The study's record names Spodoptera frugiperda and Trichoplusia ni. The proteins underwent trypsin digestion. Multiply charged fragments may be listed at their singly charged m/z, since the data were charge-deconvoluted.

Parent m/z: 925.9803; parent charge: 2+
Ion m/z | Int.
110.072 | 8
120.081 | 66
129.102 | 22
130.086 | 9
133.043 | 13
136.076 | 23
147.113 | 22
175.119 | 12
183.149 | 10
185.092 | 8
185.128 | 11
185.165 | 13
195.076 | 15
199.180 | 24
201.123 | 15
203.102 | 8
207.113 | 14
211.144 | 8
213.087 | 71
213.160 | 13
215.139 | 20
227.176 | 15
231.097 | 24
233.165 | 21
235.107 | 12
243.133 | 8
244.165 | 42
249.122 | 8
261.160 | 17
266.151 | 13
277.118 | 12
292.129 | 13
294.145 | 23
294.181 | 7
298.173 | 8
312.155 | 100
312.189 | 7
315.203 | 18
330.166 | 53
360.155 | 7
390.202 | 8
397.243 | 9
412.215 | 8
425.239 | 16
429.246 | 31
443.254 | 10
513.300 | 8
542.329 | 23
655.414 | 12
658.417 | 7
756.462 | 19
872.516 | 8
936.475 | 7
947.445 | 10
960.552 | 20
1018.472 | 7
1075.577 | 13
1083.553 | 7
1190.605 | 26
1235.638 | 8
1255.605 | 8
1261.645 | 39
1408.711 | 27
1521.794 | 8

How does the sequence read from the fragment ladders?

Precursor neutral mass is 1849.946 Da (m/z 925.9803, charge state 2+).

y ions, from the C-terminus, starting at water plus a proton (19.018):
y1 147.113: +128.095 = K
y2 244.165: +97.052 = P
y3 315.203: +71.038 = A
y4 429.246: +114.043 = N
y5 542.329: +113.083 = L/I
y6 655.414: +113.085 = L/I
y7 756.462: +101.048 = T
y9 960.552: +204.090 = a gap (could be F + G, in either order)
y10 1075.577: +115.025 = D
y11 1190.605: +115.028 = D
y12 1261.645: +71.040 = A
y13 1408.711: +147.066 = F
y14 1521.794: +113.083 = L/I
From the end of the y ladder to the whole peptide (MH+): 329.16 = residues left unassigned

b ladder (N-terminus first), start = proton (1.007):
b2 231.097: +230.090 = a gap (could be E + T, or M + V, in either order)
b3 330.166: +99.069 = V
b4 443.254: +113.088 = L/I

Sequence with mass gaps: <gap 230.090>VLFADD<gap 204.090>TLLNAPK. Leu and Ile weigh the same, so both are written L.

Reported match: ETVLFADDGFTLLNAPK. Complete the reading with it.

230.090 = ET (calculated 230.090)
204.090 = GF (calculated 204.090)
The whole peptide comes to 1849.946 Da, against 1849.946 measured.

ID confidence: 99%
What each peak is: b(3)-H2O (312.155), b(2)-H2O (213.087), imm F (120.081), b(3) (330.166), y(2) (244.165), y(12) (1261.645), y(4) (429.246), y(13) (1408.711), y(11) (1190.605), b(2) (231.097), internal LL-CO (199.180), y(5) (542.329), y(1)-H2O (129.102), y(1) (147.113), internal LF-CO (233.165), internal TL (215.139), y(9) (960.552), y(7) (756.462), y(3) (315.203), internal LF (261.160), b(4)-H2O (425.239), internal LL (227.176), internal TV (201.123), internal VL (213.160), y(10) (1075.577), internal VL-CO (185.165), y(6) (655.414), b(4) (443.254), y(1)-NH3 (130.086), y(3)-NH3 (298.173), y(14) (1521.794), y(4)-NH3 (412.215), a(2) (203.102), internal FT (249.122)